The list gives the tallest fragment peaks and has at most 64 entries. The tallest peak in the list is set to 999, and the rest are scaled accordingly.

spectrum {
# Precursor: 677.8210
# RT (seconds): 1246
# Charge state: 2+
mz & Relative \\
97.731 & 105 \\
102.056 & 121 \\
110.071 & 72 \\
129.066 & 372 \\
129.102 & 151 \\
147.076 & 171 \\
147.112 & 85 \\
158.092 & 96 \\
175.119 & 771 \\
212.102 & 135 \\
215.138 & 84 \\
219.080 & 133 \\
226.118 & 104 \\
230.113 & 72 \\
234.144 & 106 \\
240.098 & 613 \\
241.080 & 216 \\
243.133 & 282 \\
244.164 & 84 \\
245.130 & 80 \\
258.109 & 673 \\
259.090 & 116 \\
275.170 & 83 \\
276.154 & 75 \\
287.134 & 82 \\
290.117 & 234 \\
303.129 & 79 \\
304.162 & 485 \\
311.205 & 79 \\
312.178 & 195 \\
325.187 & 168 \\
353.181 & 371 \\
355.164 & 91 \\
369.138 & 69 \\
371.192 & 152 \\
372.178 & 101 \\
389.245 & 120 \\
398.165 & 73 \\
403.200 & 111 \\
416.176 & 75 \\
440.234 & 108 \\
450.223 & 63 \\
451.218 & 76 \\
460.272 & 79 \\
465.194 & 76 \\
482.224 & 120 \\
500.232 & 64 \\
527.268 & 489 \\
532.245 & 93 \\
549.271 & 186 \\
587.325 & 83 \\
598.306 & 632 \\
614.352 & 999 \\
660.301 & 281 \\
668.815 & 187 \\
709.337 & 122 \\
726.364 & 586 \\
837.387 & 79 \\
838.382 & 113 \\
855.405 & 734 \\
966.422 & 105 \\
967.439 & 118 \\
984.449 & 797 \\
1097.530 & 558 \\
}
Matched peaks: 175.119 -> y1 +R, 312.178 -> y2 +H, 440.234 -> y3 +Q, 527.268 -> y4 +S, 598.306 -> y5 +A, 726.364 -> y6 +Q, 855.405 -> y7 +E, 984.449 -> y8 +E, 1097.530 -> y9 +L, 549.271 -> y9++, 258.109 -> b2 +EQ, 371.192 -> b3 +L, 500.232 -> b4 +E, 158.092 -> y1-NH3, 709.337 -> y6-NH3, 838.382 -> y7-NH3, 240.098 -> b2-H2O, 241.080 -> b2-NH3, 353.181 -> b3-H2O, 482.224 -> b4-H2O, 102.056 -> a1, 230.113 -> a2, 668.815 -> precursor-H2O++, 215.138 -> internal-LE-CO, 243.133 -> internal-LE, 259.090 -> internal-EE, 287.134 -> internal-QAS, 372.178 -> internal-LEE, 416.176 -> internal-EQAS, 110.071 -> Imm-H
Proposed sequence: EQLEEQASQHR
Match confidence: 99%
Also possible: none in contention
PTMs: none | Elemental formula: C54H87N19O22 | Precursor mass error: +0.1 ppm | Explained intensity: 63% | Precursor neutral mass: 1353.627 Da | Order not fixed by the main ion series: E1-Q2

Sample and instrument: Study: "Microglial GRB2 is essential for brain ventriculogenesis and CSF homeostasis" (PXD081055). The sample under study is from Mus musculus. Peptides were generated by digestion with trypsin. Mass spectrometer Q Exactive Plus, fragmentation HCD.